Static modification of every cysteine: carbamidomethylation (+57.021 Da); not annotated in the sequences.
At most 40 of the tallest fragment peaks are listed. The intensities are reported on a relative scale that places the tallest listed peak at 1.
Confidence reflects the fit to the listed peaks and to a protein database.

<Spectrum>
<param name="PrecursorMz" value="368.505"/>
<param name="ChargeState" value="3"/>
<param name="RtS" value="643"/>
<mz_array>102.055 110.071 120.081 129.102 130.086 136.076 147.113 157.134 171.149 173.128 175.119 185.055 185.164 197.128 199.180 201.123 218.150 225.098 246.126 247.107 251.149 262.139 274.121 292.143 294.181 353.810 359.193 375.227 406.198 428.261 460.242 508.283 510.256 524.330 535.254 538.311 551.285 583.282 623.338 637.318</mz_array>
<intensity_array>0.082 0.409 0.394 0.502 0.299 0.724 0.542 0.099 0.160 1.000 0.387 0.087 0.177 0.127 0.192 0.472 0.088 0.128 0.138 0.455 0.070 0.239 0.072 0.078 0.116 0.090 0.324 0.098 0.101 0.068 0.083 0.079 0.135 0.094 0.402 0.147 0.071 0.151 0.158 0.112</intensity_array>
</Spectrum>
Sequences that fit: {"EYDLSHPDK": "99%"}
Theoretical neutral mass: 1102.4931 Da; Observed mass: 1102.493 Da; Residues the ladder does not order: E1-Y2, D3-L4, S5-H6
Fragment matches: a1 (102.055), immonium H (110.071), y1-H2O (129.102), y1-NH3 (130.086), immonium Y (136.076), y1 (147.113), y2 (262.139), y5 2+ (292.143), y3 (359.193), y7 2+ (406.198), y5 (583.282)

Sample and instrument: Species sampled: Arabidopsis thaliana. Sample conditions: material: anthers; time: flower stage 12-15; genotype: wild type; extract: anti-FLAG immunoprecipitation. Enzymatic digestion was performed using trypsin. Peptides were fragmented with HCD and the spectra were recorded on LTQ.